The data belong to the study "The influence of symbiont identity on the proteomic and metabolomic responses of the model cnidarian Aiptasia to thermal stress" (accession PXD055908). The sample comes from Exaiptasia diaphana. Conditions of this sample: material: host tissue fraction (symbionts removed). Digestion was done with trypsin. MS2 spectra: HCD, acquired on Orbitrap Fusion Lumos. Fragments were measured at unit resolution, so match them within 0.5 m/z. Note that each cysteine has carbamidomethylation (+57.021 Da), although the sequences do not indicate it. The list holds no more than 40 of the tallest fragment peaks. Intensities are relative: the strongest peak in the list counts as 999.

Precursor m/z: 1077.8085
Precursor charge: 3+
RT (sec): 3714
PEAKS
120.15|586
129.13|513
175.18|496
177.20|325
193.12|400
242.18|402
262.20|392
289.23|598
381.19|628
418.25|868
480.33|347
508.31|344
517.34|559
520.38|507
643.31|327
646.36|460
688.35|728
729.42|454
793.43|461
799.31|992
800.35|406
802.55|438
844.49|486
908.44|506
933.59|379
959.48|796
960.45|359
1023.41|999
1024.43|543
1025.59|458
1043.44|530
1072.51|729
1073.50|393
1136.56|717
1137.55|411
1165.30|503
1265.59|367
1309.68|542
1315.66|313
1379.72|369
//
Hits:
1) GFGFVSLKNEDDIQAACNELDDM(ox)EVENR [99%]
Molecular formula: C134H207N37O52S2; Theoretical neutral mass: 3230.4132 Da; Error: -3.0 ppm; Share of listed intensity explained: 48%; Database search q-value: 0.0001; Stretches of unproven order: G1-G3, F4-V5, S6-D12, I13-C17
Peak annotations: y1 = 175.18, y2 = 289.23, y3 = 418.25, y4 = 517.34, y5 = 646.36, y6 = 793.43, y7 = 908.44, y8 = 1023.41, y9 = 1136.56, y10 = 1265.59, y11 = 1379.72, b3 = 262.20, b5 = 508.31, b12 = 1309.68, b9-NH3 = 933.59, a2 = 177.20, immonium F = 120.15, y8 M+1 = 1024.43, y9 M+1 = 1137.55